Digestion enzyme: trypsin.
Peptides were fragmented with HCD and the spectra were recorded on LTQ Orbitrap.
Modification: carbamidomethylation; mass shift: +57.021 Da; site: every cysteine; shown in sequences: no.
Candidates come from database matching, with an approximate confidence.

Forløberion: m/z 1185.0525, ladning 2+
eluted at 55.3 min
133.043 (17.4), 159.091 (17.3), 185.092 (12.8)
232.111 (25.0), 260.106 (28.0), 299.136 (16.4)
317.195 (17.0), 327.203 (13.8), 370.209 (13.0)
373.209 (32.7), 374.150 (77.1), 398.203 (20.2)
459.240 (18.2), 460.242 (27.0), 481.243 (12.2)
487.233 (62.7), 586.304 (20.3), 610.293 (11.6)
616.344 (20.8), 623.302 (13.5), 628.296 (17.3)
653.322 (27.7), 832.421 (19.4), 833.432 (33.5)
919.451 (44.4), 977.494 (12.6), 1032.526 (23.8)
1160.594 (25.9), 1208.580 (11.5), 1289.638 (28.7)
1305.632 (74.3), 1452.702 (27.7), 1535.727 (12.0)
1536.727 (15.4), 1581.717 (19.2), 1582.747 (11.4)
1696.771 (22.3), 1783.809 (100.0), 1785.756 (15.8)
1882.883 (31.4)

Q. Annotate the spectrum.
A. 133.043 (a1) | 232.111 (a2) | 260.106 (b2) | 317.195 (y3) | 327.203 (internal VNL) | 374.150 (b3) | 459.240 (a4) | 487.233 (b4) | 586.304 (b5) | 616.344 (y6) | 832.421 (y8) | 919.451 (y9) | 1032.526 (y10) | 1160.594 (y11) | 1289.638 (y12) | 1452.702 (y13) | 1696.771 (y15) | 1783.809 (y16) | 1882.883 (y17)

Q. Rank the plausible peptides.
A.
1. CVNLVSDEYEQLSSEGLEAAR	99%

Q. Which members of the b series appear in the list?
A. b2, b3, b4 and b5.

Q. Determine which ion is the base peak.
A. The peak at m/z 1783.809 is the ion y16, which here means the last 16 residues (SDEYEQLSSEGLEAAR), charge 1+.

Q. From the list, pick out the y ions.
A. y3, y6, y8, y9, y10, y11, y12, y13, y15, y16 and y17.

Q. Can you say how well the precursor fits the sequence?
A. The theoretical value, m/z 1185.0499, yields a relative error of +2.2 ppm.